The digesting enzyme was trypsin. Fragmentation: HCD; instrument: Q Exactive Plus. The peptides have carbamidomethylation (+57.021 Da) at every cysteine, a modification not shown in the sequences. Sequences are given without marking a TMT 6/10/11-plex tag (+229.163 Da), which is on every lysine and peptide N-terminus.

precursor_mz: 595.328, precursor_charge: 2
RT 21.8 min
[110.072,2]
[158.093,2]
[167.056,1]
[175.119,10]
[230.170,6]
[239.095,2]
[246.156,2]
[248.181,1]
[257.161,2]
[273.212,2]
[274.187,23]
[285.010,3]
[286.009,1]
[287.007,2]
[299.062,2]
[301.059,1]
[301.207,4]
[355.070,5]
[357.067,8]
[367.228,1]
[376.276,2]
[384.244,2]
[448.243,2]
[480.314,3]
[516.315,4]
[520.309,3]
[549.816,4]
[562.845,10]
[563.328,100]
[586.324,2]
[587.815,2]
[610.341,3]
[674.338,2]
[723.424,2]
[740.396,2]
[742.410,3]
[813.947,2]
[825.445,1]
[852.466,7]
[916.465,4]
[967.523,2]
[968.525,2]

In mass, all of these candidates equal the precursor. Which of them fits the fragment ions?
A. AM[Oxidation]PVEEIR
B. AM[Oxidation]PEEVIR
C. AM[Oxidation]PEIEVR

AM[Oxidation]PEIEVR, option C. Matched b and y ions by option: 4 for A, 6 for B and 8 for C.

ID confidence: 99%
Assigned peaks: 175.119 y1 | 274.187 y2 | 516.315 y4 | 742.410 y6 | 301.207 b1 | 448.243 b2 | 674.338 b4 | 916.465 b6 | 158.093 y1-NH3 | 257.161 y2-NH3 | 825.445 y7-CH4SO | 384.244 b2-CH4SO | 610.341 b4-CH4SO | 723.424 b5-CH4SO | 852.466 b6-CH4SO | 273.212 a1 | 563.328 precursor-CH4SO(2+) | 586.324 precursor-H2O(2+) | 230.170 tag ion